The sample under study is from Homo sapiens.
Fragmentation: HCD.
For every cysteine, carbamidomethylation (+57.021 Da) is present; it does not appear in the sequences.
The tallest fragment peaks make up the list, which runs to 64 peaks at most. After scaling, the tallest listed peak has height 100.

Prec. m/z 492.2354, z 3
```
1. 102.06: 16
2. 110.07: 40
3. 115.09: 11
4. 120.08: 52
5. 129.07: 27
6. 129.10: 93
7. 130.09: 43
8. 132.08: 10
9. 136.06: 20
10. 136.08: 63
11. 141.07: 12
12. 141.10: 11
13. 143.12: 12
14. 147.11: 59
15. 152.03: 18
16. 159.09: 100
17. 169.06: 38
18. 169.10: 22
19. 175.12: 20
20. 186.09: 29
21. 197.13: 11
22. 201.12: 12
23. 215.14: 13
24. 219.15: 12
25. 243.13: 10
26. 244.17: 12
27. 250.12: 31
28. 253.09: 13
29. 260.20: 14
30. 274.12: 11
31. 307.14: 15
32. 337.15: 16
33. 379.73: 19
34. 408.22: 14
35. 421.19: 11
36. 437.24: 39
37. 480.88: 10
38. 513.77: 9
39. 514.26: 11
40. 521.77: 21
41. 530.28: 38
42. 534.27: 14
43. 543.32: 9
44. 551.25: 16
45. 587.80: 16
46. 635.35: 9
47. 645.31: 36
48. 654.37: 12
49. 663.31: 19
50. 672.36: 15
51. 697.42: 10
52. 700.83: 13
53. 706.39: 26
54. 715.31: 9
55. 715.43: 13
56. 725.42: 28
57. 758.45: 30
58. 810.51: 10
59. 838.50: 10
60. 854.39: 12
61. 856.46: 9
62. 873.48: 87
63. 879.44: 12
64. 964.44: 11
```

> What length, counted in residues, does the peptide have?
It contains 13 residues.

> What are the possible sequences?
GQDDWN[Deamidated]GTRPSLK
Probability correct: 99%

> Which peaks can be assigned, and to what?
129.10 (y_1-H2O); 130.09 (y_1-NH3); 147.11 (y_1); 159.09 (immonium W); 169.06 (b_2-NH3); 186.09 (b_2); 201.12 (internal-SL); 260.20 (y_2); 379.73 (y_7++); 437.24 (y_8++); 521.77 (y_9-NH3++); 530.28 (y_9++); 587.80 (y_10++); 645.31 (y_11++); 700.83 (y_12-NH3++); 758.45 (y_7); 856.46 (y_8-NH3); 873.48 (y_8)

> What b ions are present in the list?
b2.